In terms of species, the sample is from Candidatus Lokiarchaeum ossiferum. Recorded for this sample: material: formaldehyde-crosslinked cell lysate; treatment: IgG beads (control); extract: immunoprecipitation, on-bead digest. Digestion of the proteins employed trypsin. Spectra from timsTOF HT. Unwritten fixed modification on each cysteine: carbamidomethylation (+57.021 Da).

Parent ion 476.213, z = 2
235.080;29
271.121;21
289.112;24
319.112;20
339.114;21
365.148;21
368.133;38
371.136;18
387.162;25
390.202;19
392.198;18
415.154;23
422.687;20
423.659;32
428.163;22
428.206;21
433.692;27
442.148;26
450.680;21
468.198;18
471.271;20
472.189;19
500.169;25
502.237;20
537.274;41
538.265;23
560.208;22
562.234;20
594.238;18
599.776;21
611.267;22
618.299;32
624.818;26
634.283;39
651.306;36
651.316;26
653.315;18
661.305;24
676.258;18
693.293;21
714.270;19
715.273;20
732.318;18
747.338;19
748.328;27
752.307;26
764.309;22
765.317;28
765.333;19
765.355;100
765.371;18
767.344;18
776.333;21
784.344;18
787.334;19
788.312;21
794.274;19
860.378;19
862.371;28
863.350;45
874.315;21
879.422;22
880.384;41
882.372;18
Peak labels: y3 390.202, y4 537.274, y5 651.306, y6 765.355, y7 880.384, b4 415.154, b5 562.234, b6 676.258, y5-NH3 634.283, y6-H2O 747.338, y6-NH3 748.328, y7-H2O 862.371, y7-NH3 863.350, b7-NH3 787.334, a4 387.162
Best candidate: ADNNFNKE, 99%
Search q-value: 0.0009 | Protein match: Immunoglobulin G-binding protein A (spa, P38507) | Protein's organism: Staphylococcus aureus | Order not shown by the fragments: K7-E8